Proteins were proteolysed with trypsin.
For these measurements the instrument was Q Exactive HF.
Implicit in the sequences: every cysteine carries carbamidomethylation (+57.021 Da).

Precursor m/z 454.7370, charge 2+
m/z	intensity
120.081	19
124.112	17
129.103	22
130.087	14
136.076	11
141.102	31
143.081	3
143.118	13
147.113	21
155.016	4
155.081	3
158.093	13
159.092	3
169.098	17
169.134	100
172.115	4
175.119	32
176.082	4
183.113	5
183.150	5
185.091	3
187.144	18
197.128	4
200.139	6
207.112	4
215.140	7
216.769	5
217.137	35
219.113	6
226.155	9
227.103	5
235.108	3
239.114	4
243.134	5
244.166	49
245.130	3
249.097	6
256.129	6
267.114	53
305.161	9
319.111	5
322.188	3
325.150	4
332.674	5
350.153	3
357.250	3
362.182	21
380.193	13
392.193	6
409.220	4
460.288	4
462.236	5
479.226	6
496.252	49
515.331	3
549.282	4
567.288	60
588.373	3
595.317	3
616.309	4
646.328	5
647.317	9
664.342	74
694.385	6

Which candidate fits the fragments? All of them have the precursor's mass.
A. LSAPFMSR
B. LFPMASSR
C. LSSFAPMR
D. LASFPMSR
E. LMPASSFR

Candidate E.

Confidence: secure, 99%
Annotation:
y6 664.34
y5 567.29
y4 496.25
a2 217.14
y1 175.12
immonium F 120.08
y1-NH3 158.09
y2-NH3 305.16
y6-NH3 647.32
y4-NH3 479.23
internal PAS 256.13
y3-NH3 392.19
y6-H2O 646.33
y6^2 332.67
y5-H2O 549.28
y3 409.22
y2 322.19
b2 245.13